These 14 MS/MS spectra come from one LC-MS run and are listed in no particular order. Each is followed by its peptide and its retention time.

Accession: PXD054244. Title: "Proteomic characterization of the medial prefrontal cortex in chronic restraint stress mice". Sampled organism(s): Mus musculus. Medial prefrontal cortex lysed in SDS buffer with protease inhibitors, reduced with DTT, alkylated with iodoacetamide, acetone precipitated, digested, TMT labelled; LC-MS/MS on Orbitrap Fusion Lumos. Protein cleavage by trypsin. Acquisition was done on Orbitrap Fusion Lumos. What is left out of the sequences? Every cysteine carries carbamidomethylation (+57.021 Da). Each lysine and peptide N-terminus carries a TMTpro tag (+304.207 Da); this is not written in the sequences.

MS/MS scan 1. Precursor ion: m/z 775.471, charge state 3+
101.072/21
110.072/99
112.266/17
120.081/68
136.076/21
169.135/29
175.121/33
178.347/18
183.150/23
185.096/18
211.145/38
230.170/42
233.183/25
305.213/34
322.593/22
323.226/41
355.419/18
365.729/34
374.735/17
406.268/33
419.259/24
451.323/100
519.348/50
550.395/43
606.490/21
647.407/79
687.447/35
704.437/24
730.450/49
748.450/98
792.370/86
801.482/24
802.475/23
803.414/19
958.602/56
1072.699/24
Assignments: y(1)+ at 451.323, y(2)+ at 550.395, y(3)+ at 687.447, y(4)+ at 802.475, b(1)+ at 406.268, b(2)+ at 519.348, b(3)+ at 647.407, b(4)+ at 748.450, b(6)+ at 958.602, b(4)-H2O+ at 730.450, PL-CO internal at 183.150, PL internal at 211.145, Q immonium at 101.072, H immonium at 110.072, intact tag at 305.213
Candidates, best first:
1) TLQTPLLPSPVADHVK (0.99)
tR = 40.9 min

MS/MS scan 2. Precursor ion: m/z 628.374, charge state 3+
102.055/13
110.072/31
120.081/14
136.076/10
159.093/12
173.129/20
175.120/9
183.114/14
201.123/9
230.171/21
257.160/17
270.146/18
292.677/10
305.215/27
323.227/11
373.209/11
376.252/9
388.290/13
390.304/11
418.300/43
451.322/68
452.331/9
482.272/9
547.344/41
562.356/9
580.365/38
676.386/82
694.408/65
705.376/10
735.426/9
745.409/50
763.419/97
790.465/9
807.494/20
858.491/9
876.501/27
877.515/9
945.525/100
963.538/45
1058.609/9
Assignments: y(1)+ at 451.322, y(2)+ at 580.365, y(3)+ at 694.408, y(4)+ at 807.494, b(1)+ at 418.300, b(2)+ at 547.344, b(3)+ at 676.386, b(4)+ at 763.419, b(5)+ at 876.501, b(6)+ at 963.538, y(2)-H2O+ at 562.356, y(4)-NH3+ at 790.465, b(4)-H2O+ at 745.409, b(5)-H2O+ at 858.491, b(6)-H2O+ at 945.525, b(7)-H2O+ at 1058.609, a(1)+ at 390.304, a(4)+ at 735.426, SL-CO internal at 173.129, SL-H2O internal at 183.114, SL internal at 201.123, E immonium at 102.055, intact tag at 305.215
Candidates, best first:
1) LEESLSIINEK (0.99)
tR = 47.8 min

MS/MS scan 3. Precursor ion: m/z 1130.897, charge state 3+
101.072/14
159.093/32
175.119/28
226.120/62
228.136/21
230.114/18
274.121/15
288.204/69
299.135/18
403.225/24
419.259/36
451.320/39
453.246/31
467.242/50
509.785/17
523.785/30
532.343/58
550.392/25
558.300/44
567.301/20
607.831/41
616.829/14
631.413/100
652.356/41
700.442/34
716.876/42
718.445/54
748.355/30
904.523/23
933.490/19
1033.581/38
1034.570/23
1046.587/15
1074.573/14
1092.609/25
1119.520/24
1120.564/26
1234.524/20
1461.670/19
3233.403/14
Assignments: y(1)+ at 175.119, y(2)+ at 288.204, y(6)+ at 748.355, y(9)+ at 1119.520, y(12)+ at 1461.670, b(1)+ at 419.259, b(2)+ at 532.343, b(3)+ at 631.413, b(4)+ at 718.445, b(5)+ at 904.523, b(4)-H2O+ at 700.442, QP internal at 226.120, QV internal at 228.136, QT internal at 230.114, SW internal at 274.121, QPQV internal at 453.246, Q immonium at 101.072, W immonium at 159.093
Candidates, best first:
1) NLVSWESQTQPQVQVQDEEITEDDLR (0.99)
tR = 47.3 min

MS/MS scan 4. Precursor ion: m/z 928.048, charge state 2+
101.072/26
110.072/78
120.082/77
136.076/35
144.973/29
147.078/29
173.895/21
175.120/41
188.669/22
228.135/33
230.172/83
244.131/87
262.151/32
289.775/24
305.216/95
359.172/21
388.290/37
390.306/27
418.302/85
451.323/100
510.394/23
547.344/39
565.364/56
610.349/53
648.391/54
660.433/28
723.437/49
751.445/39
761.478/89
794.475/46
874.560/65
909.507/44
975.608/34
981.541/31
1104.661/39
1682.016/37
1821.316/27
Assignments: y(1)+ at 451.323, y(2)+ at 565.364, y(3)+ at 751.445, y(5)+ at 981.541, b(1)+ at 418.302, b(2)+ at 547.344, b(3)+ at 648.391, b(4)+ at 761.478, b(5)+ at 874.560, b(6)+ at 975.608, b(7)+ at 1104.661, a(1)+ at 390.306, intact tag at 305.216
Candidates, best first:
1) IETLLTEWNK (0.99)
tR = 57.7 min

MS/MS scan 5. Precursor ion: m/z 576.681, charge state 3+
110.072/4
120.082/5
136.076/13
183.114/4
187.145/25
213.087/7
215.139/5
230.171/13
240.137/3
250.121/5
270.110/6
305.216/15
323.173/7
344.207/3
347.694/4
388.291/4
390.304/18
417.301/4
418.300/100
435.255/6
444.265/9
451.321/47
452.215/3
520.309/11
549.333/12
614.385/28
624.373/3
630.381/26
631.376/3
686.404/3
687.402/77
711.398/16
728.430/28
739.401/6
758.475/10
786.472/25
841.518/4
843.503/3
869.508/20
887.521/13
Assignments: y(1)+ at 451.321, y(2)+ at 614.385, y(3)+ at 728.430, y(4)+ at 841.518, b(1)+ at 418.300, b(3)+ at 630.381, b(4)+ at 687.402, b(5)+ at 786.472, b(6)+ at 887.521, y(3)-NH3+ at 711.398, b(6)-H2O+ at 869.508, a(1)+ at 390.304, a(5)+ at 758.475, TI-CO internal at 187.145, PD internal at 213.087, TI internal at 215.139, PDG internal at 270.110, Y immonium at 136.076, intact tag at 305.216
Candidates, best first:
1) LPDGVTINYK (0.99)
tR = 42.2 min

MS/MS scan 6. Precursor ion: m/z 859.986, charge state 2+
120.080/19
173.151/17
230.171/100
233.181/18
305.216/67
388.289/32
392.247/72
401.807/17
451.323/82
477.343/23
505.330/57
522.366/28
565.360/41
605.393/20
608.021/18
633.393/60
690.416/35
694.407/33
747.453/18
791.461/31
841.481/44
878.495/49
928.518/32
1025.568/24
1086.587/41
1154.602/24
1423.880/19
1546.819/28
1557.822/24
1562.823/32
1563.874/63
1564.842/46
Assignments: y(1)+ at 451.323, y(2)+ at 565.360, y(3)+ at 694.407, y(4)+ at 841.481, y(5)+ at 928.518, y(7)+ at 1086.587, b(1)+ at 392.247, b(2)+ at 505.330, b(3)+ at 633.393, b(4)+ at 690.416, b(5)+ at 791.461, b(6)+ at 878.495, b(7)+ at 1025.568, b(8)+ at 1154.602, a(2)+ at 477.343, a(3)+ at 605.393, F immonium at 120.080, intact tag at 305.216
Candidates, best first:
1) SLQGTSFENK (0.99)
tR = 32.4 min

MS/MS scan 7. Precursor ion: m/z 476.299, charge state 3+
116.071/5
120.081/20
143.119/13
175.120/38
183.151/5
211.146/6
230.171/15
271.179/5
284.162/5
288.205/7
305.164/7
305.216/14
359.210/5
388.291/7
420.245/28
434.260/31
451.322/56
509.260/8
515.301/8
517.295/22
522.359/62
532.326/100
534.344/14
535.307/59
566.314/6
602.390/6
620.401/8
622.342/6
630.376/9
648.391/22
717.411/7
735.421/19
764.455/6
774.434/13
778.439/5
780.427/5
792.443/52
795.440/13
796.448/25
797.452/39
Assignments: y(1)+ at 451.322, y(2)+ at 522.359, b(1)+ at 434.260, b(2)+ at 535.307, b(3)+ at 648.391, b(4)+ at 735.421, b(5)+ at 792.443, b(2)-H2O+ at 517.295, b(3)-H2O+ at 630.376, b(4)-H2O+ at 717.411, b(5)-H2O+ at 774.434, a(3)+ at 620.401, a(5)+ at 764.455, intact tag at 305.216
Candidates, best first:
1) ETLSGLAK (0.99)
tR = 34.5 min

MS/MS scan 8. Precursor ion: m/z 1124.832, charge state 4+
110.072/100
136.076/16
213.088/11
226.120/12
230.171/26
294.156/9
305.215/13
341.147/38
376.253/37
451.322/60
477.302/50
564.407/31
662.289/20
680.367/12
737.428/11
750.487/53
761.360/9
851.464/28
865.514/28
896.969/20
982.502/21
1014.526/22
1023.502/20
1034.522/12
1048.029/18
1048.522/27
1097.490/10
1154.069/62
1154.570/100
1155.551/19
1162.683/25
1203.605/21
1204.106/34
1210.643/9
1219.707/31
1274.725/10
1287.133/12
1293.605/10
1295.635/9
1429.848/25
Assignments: y(1)+ at 451.322, y(2)+ at 564.407, y(3)+ at 750.487, y(4)+ at 865.514, y(7)+ at 1162.683, y(8)+ at 1219.707, y(10)+ at 1429.848, b(1)+ at 376.253, b(2)+ at 477.302, b(5)+ at 851.464, b(6)+ at 1014.526, b(8)+ at 1210.643, b(13)++ at 896.969, b(15)++ at 982.502, b(16)++ at 1048.029, b(18)++ at 1154.069, b(19)++ at 1203.605, b(21)++ at 1295.635, b(21)-NH3++ at 1287.133, PD internal at 213.088, PQ internal at 226.120, PQD internal at 341.147, PSHPQD internal at 662.289, H immonium at 110.072, Y immonium at 136.076, intact tag at 305.215, b(16)++ isotope at 1048.522, b(18)++ isotope at 1154.570, b(19)++ isotope at 1204.106
Candidates, best first:
1) ATPYNYPVPVRDDGNMPDVPSHPQDPLGPSLDWLK (0.99)
tR = 50.6 min

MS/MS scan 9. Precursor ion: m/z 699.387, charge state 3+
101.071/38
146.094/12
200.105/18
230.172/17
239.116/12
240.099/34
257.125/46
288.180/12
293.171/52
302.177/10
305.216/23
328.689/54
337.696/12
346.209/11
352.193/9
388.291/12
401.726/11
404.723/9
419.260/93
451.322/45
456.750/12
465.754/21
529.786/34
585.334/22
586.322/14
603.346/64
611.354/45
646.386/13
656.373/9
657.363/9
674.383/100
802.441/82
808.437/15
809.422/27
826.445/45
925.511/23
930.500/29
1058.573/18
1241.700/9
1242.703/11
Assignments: y(1)+ at 451.322, y(2)+ at 611.354, y(4)+ at 826.445, y(5)+ at 925.511, b(1)+ at 419.260, b(3)+ at 603.346, b(4)+ at 674.383, b(5)+ at 802.441, b(6)+ at 930.500, y(4)-H2O+ at 808.437, y(4)-NH3+ at 809.422, y(4)-H2O++ at 404.723, b(3)-H2O+ at 585.334, b(3)-NH3+ at 586.322, b(4)-H2O+ at 656.373, a(4)+ at 646.386, AQ internal at 200.105, QQ internal at 257.125, Q immonium at 101.071, intact tag at 305.216
Candidates, best first:
1) NPSAQQQLVQSCK (0.99)
tR = 27.1 min

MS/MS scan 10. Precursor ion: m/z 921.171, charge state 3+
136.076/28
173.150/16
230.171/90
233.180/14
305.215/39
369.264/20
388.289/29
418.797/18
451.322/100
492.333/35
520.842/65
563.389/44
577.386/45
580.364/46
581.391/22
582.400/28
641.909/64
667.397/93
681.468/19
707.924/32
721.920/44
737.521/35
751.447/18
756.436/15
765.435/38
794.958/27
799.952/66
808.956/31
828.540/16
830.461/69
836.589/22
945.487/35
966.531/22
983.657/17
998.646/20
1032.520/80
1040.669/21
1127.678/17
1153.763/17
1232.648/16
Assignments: y(1)+ at 451.322, y(2)+ at 580.364, y(3)+ at 667.397, y(4)+ at 830.461, y(5)+ at 945.487, y(6)+ at 1032.520, y(8)+ at 1232.648, b(1)+ at 737.521, b(1)++ at 369.264, b(2)+ at 836.589, b(2)++ at 418.797, b(3)+ at 983.657, b(3)++ at 492.333, b(4)+ at 1040.669, b(4)++ at 520.842, b(5)+ at 1153.763, b(5)++ at 577.386, b(6)++ at 641.909, b(7)++ at 721.920, b(8)++ at 765.435, b(9)++ at 808.956, b(12)++ at 966.531, b(8)-H2O++ at 756.436, b(9)-H2O++ at 799.952, Y immonium at 136.076, intact tag at 305.215
Candidates, best first:
1) KVFGIECSSISDYSEK (0.99)
tR = 40.9 min

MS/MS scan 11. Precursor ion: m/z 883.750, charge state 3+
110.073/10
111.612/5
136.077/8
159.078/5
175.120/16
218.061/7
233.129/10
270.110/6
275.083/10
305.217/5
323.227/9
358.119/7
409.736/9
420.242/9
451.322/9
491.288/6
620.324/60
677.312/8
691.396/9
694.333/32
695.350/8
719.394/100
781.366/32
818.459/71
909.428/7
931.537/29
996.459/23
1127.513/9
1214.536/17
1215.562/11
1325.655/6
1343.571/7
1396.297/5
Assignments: y(1)+ at 175.120, y(5)+ at 694.333, y(6)+ at 781.366, y(7)+ at 909.428, y(8)+ at 996.459, y(9)+ at 1127.513, y(10)+ at 1214.536, y(11)+ at 1343.571, b(1)+ at 420.242, b(2)+ at 491.288, b(3)+ at 620.324, b(4)+ at 719.394, b(5)+ at 818.459, b(6)+ at 931.537, y(5)-NH3+ at 677.312, a(4)+ at 691.396, GT internal at 159.078, CG internal at 218.061, CGG internal at 275.083, Y immonium at 136.077, intact tag at 305.217
Candidates, best first:
1) DAEVVLCGGTESMSQSPYCVR (0.99)
tR = 41.2 min

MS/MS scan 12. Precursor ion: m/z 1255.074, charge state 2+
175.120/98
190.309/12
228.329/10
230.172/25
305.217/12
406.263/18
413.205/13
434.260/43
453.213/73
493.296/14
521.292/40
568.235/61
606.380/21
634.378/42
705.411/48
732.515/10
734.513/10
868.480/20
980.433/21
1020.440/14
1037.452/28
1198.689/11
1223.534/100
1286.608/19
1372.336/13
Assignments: y(1)+ at 175.120, y(3)+ at 453.213, y(4)+ at 568.235, y(8)+ at 980.433, y(9)+ at 1037.452, y(10)+ at 1223.534, b(1)+ at 434.260, b(2)+ at 521.292, b(3)+ at 634.378, b(4)+ at 705.411, b(5)+ at 868.480, b(9)+ at 1286.608, y(9)-NH3+ at 1020.440, a(1)+ at 406.263, a(2)+ at 493.296, a(3)+ at 606.380, PSLD internal at 413.205, intact tag at 305.217
Candidates, best first:
1) ESLAYSESDWGPSLDDYDR (0.99)
tR = 46.6 min

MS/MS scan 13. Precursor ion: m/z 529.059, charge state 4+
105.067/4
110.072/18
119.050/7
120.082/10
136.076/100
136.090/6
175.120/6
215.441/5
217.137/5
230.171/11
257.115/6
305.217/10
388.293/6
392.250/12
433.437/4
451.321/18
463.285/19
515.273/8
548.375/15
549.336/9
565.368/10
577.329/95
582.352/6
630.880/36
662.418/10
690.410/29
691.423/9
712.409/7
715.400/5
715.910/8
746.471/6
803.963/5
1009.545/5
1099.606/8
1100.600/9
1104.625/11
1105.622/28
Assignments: y(1)+ at 451.321, y(2)+ at 548.375, y(4)+ at 746.471, y(7)++ at 582.352, y(8)++ at 630.880, y(9)++ at 712.409, b(1)+ at 392.250, b(2)+ at 463.285, b(3)+ at 577.329, b(4)+ at 690.410, a(3)+ at 549.336, a(4)+ at 662.418, PNFR internal at 515.273, F immonium at 120.082, Y immonium at 136.076, intact tag at 305.217
Candidates, best first:
1) SANIYPNFRPTPK (0.99)
tR = 33.4 min

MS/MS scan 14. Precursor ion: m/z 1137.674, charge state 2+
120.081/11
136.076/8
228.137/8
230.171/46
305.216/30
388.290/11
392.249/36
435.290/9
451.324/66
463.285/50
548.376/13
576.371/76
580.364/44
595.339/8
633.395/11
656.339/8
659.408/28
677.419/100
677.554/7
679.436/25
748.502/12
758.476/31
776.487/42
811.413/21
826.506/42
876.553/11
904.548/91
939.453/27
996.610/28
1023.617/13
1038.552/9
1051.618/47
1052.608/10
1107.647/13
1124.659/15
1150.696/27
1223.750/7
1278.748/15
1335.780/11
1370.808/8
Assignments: y(1)+ at 451.324, y(2)+ at 580.364, y(3)+ at 679.436, y(4)+ at 826.506, y(6)+ at 996.610, y(7)+ at 1124.659, y(8)+ at 1223.750, y(9)+ at 1370.808, b(1)+ at 392.249, b(2)+ at 463.285, b(3)+ at 576.371, b(4)+ at 677.419, b(5)+ at 776.487, b(6)+ at 904.548, b(7)+ at 1051.618, b(8)+ at 1150.696, b(9)+ at 1278.748, b(10)+ at 1335.780, y(7)-NH3+ at 1107.647, b(4)-H2O+ at 659.408, b(5)-H2O+ at 758.476, a(2)+ at 435.290, a(3)+ at 548.376, a(6)+ at 876.553, a(7)+ at 1023.617, VQ internal at 228.137, F immonium at 120.081, intact tag at 305.216
Candidates, best first:
1) SALTVQFVQGIFVEK (0.99)
tR = 57.9 min